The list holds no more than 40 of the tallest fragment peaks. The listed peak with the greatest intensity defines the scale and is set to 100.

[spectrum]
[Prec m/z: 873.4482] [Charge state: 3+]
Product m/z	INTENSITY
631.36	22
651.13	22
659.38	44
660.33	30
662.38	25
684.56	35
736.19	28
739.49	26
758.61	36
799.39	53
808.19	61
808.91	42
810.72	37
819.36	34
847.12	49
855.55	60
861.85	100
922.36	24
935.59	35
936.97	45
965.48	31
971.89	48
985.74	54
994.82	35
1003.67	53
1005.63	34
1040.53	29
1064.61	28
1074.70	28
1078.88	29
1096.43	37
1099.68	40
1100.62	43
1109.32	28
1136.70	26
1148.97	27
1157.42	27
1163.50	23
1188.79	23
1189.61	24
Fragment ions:
758.61 y7
1003.67 y10
1074.70 y11
1188.79 y12
936.97 y18++
994.82 y19++
739.49 y21+++
631.36 b6
1189.61 b11
1109.32 b21++
1064.61 b20-H2O++
659.38 y6 or b12++
Matches:
* GFVVEVDGEKQ(deam)QLNAGTSVWAAGVR (30%)
* GFVVEVDGEKQQLN(deam)AGTSVWAAGVR (25%)
* GFVVEVDGEKQQ(deam)LNAGTSVWAAGVR (15%)
Positional isomers that this scan does not fully resolve.
Neutral mass: 2617.323 Da

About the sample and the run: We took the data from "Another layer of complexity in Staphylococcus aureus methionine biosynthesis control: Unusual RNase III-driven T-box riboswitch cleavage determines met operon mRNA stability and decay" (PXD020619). organism=Staphylococcus aureus subsp. aureus str. Newman. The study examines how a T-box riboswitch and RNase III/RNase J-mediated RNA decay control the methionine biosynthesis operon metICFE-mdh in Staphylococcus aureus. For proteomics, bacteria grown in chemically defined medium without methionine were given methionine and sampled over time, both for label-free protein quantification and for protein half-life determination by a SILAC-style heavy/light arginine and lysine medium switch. The sample: strain: Newman; material: cells; medium: chemically defined medium without methionine; treatment: methionine addition after methionine deprivation; dose: 10 mM methionine. Proteins were cut into peptides with trypsin. Low-resolution MS/MS; allow 0.5 m/z on fragment masses.